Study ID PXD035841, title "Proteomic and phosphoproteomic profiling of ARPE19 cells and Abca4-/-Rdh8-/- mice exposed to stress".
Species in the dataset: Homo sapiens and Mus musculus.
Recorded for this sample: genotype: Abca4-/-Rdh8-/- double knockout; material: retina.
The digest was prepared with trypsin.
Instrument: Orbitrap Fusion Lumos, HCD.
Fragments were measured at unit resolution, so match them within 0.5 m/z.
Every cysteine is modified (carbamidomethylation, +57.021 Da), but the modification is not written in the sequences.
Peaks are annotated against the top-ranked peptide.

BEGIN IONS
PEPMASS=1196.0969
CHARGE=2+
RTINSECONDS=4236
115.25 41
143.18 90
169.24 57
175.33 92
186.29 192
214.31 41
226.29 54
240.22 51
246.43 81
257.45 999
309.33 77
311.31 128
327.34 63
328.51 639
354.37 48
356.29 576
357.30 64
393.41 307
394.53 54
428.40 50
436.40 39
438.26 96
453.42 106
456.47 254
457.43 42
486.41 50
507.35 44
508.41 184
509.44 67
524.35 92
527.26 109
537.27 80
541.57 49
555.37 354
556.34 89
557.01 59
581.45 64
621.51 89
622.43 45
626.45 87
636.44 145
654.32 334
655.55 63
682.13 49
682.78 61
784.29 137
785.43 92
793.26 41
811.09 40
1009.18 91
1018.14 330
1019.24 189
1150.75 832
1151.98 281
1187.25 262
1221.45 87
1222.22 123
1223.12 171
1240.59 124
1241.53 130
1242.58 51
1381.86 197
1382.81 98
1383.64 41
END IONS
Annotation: y1 +R 175.33, y2 +A 246.43, y3 +F 393.41, y4 +D 508.41, y5 +I 621.51, y6 +Y 784.29, y10 1150.75, y12 +CA 1381.86, b12 1241.53, parent-H2O²⁺ 1187.25, y3 13C 394.53, y4 13C 509.44, y5 13C 622.43, b12 13C 1242.58, y12 13C 1382.81
Candidate: AKVPADTEVVCAPPTAYIDFAR [very likely, 85%]
Modifications: only the fixed ones
Elemental formula: C107H167N27O33S
Calculated mass: 2390.1940 Da
Precursor error: -6.2 ppm
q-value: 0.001
Neutral mass: 2390.179 Da
Residues whose order the peaks leave open: A1-V10, C11-A12, P13-A16